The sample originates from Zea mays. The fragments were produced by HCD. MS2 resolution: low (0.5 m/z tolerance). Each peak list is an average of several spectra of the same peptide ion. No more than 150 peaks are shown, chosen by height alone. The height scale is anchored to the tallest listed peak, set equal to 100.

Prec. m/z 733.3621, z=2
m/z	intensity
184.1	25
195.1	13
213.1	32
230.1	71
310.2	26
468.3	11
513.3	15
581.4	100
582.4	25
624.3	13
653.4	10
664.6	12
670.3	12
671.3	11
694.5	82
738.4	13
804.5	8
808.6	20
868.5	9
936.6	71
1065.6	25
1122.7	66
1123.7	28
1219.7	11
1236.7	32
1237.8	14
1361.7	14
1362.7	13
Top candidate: NDNGEELLFLSSK
Probability: 0.99
Other contenders: none close
Cleavages seen: 6 of 12
Fragment assignments:
* 213.1 = b2-NH3
* 230.1 = b2
* 513.3 = b5-NH3
* 581.4 = y5
* 582.4 = y5 13C
* 694.5 = y6
* 868.5 = b8-NH3
* 936.6 = y8
* 1065.6 = y9
* 1122.7 = y10
* 1123.7 = y10 13C
* 1219.7 = y11-NH3
* 1236.7 = y11
* 1237.8 = y11 13C